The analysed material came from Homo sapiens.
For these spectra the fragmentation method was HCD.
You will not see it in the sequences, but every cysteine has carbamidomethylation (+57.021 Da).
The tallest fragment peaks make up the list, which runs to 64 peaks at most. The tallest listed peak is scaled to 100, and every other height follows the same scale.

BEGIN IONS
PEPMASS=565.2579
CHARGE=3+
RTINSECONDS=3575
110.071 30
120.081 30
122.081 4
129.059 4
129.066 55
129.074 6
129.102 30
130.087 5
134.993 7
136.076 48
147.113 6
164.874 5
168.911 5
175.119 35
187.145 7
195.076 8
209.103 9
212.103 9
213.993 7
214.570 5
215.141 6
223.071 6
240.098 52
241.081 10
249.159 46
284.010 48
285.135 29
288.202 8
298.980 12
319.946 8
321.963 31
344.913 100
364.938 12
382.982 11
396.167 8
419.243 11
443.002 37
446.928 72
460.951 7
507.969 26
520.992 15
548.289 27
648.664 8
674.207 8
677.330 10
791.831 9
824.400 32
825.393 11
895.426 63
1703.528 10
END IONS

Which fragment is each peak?
175.12,y(1)+ +R
288.20,y(2)+ +I
419.24,y(3)+ +M
548.29,y(4)+ +E
677.33,y(5)+ +E
824.40,y(6)+ +F
895.43,y(7)+ +A
240.10,b(2)-H2O+
241.08,b(2)-NH3+
110.07,immonium H
120.08,immonium F

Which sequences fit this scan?
EQEQFHAFEEMIR (prob. 0.99)

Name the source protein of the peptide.
STAM-binding protein (STAMBP, O95630), residues 158 to 170.

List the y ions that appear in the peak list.
y1, y2, y3, y4, y5, y6 and y7.